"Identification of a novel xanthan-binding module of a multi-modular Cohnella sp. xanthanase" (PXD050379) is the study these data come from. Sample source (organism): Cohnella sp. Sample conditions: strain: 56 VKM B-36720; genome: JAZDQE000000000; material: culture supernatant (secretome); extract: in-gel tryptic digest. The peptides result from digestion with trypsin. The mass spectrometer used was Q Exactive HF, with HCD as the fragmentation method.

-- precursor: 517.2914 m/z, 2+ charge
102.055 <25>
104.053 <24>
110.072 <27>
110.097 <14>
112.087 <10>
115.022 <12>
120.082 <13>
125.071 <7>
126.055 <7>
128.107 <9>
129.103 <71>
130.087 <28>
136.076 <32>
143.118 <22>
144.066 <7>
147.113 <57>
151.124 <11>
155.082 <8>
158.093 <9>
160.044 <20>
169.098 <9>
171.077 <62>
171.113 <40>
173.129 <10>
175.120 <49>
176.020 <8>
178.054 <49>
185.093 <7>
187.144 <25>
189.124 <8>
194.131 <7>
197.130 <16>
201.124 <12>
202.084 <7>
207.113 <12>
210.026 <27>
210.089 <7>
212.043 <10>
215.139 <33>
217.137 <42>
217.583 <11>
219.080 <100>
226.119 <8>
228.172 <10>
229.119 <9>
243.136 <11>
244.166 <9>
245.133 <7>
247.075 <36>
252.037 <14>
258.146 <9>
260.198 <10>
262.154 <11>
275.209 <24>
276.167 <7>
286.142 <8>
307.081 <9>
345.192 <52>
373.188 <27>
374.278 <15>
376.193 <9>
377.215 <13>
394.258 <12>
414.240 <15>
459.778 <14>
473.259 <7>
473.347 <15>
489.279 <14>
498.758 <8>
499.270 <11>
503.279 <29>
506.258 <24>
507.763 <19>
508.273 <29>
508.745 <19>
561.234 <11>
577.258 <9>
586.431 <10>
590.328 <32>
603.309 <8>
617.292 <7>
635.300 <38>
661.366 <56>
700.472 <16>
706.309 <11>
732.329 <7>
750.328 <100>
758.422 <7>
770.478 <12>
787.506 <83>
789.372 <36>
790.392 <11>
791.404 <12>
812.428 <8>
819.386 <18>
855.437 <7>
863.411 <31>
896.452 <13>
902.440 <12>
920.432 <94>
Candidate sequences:
1. DMSNLVVKK, 99%
Modified residues: none
Calculated mass: 1032.5638 Da
Precursor mass error: +4.3 ppm
Matched intensity: 25%
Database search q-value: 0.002
From protein: Dihydrolipoyl dehydrogenase (lpdA, A0ABT6TFS5)
Precursor neutral mass: 1032.568 Da
Annotation: imm M 104.053, y1-H2O 129.103, y1-NH3 130.087, y1 147.113, a2 219.080, b2 247.075, y2 275.209, y3 374.278, y7++ 394.258, y8++ 459.778, y4 473.347, b5 561.234, y5 586.431, y6 700.472, y7-NH3 770.478, y7 787.506
Probably mixed in: LGLDEETTR, charge 2, m/z 517.26; its peaks: b2 171.113, y1 175.120, y2 276.167, y3 377.215, y4 506.258, y5 635.300, y6 750.328, y7 863.411, y8 920.432